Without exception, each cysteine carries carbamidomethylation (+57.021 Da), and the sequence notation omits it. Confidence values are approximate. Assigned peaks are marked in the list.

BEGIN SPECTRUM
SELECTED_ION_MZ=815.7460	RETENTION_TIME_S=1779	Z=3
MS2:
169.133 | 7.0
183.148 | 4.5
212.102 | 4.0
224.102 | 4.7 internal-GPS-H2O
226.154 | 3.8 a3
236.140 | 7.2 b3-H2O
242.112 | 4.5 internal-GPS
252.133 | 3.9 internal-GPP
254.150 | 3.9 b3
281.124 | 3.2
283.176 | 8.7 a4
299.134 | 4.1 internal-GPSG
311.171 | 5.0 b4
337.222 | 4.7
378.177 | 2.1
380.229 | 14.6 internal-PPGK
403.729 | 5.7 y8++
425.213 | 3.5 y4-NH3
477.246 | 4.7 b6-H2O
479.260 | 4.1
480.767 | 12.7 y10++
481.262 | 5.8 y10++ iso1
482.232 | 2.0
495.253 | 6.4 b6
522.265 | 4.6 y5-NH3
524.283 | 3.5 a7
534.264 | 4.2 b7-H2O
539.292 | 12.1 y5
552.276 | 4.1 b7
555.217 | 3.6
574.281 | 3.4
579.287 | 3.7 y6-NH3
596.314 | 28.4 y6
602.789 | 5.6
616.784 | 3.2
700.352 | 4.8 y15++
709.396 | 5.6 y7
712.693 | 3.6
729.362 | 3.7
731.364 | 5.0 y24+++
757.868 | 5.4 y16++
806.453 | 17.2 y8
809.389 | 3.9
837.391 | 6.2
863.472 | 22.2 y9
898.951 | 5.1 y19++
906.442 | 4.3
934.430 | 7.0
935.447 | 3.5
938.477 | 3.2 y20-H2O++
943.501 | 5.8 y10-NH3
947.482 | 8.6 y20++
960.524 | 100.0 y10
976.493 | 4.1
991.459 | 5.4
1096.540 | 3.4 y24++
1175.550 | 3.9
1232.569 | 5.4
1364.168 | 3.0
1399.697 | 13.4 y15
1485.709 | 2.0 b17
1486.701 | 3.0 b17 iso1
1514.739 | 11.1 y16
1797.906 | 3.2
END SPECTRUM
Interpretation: GPVGPSGPPGKDGTSGHPGPIGPP(+15.99)GPR 0.70
Neutral mass: 2444.216 Da

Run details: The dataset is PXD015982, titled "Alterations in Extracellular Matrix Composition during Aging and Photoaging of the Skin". Origin (species): Homo sapiens. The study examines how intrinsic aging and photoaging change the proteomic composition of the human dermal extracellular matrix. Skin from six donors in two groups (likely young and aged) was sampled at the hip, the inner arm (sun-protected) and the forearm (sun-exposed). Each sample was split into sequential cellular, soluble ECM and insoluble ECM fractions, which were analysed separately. The sample: material: skin, hip; extract: insoluble ECM fraction (CNBr digest). The peptides come from proteins digested with trypsin. The peptide ions were fragmented by HCD; the mass spectrometer was LTQ Orbitrap Velos.